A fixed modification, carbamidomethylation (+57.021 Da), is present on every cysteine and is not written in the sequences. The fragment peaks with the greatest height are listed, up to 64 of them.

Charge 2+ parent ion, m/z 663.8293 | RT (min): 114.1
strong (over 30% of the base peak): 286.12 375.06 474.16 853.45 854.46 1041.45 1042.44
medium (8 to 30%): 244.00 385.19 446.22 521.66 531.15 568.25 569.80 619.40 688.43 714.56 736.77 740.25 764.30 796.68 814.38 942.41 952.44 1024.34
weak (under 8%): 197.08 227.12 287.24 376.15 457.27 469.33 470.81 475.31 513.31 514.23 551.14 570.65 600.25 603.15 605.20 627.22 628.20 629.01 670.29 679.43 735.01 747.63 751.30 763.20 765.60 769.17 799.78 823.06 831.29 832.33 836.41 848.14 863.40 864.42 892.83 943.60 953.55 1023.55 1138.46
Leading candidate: DQMVGPWQVPVA
Assignment confidence: secure, 99%
Molecular formula: C60H91N15O17S; Mass error: +0.2 ppm; Share of listed intensity explained: 67%; From protein: Phosphoribosylformylglycinamidine synthase (ade3, O14228); Protein's organism: Schizosaccharomyces pombe
Peak annotations: y3 at 286.12, y4 at 385.19, y8 at 853.45, y9 at 952.44, b2 at 244.00, b3 at 375.06, b4 at 474.16, b5 at 531.15, b6 at 628.20, b7 at 814.38, b8 at 942.41, b9 at 1041.45, b10 at 1138.46, y8-NH3 at 836.41, b2-NH3 at 227.12, b4-NH3 at 457.27, b9-H2O at 1023.55, b9-NH3 at 1024.34, a4 at 446.22, a6 at 600.25, b3 M+1 at 376.15, b4 M+1 at 475.31, y8 M+1 at 854.46, b8 M+1 at 943.60, y9 M+1 at 953.55, b9 M+1 at 1042.44

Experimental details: The sample under study is from Schizosaccharomyces pombe OY26. The sample: strain: oy26; material: whole cell lysate; extract: in-gel digest with AspN. Digestion protease: Asp-N. These are CID spectra acquired on LTQ Orbitrap Elite. Fragment tolerance: 0.5 m/z.